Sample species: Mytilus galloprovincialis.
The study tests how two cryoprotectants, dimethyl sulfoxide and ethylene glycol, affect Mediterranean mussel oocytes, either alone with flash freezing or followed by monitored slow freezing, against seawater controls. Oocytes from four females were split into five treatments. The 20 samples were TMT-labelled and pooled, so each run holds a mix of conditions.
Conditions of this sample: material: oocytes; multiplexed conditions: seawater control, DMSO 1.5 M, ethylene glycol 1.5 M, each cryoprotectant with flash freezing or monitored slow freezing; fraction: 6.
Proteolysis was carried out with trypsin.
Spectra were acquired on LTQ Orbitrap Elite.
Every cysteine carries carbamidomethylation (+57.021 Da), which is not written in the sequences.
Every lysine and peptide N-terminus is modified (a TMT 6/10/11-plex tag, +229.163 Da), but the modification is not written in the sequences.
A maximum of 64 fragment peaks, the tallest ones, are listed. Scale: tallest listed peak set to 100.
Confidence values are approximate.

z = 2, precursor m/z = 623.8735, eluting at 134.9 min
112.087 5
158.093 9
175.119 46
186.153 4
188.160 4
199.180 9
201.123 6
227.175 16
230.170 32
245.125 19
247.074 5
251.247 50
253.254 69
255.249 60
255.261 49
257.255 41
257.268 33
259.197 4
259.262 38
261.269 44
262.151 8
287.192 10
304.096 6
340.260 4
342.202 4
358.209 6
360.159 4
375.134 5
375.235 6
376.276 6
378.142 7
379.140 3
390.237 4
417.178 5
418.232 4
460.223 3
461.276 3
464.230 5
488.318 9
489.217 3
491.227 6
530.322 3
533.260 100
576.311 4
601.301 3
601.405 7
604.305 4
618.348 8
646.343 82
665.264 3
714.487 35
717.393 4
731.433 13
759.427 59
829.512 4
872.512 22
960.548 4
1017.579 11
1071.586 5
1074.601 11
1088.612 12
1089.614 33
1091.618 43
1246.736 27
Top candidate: GMDIILISR
Confidence: 99%
Mods: only the fixed ones
Theoretical neutral mass: 1245.7318 Da
Error: +0.5 ppm
Intensity explained: 46%
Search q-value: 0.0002
Observed mass: 1245.732 Da
Ions assigned: imm R-17 at 112.087, y1-17 at 158.093, y1 at 175.119, intact tag at 230.170, y2-17 at 245.125, a1 at 259.197, y2 at 262.151, b1 at 287.192, IIL internal at 340.260, DII internal at 342.202, y3-17 at 358.209, MDI internal at 360.159, y3 at 375.235, a2 at 390.237, b2 at 418.232, y4 at 488.318, b3 at 533.260, y5 at 601.405, a4 at 618.348, b4 at 646.343, y6 at 714.487, a5 at 731.433, b5 at 759.427, y7 at 829.512, b6 at 872.512, y8 at 960.548, prec at 1246.736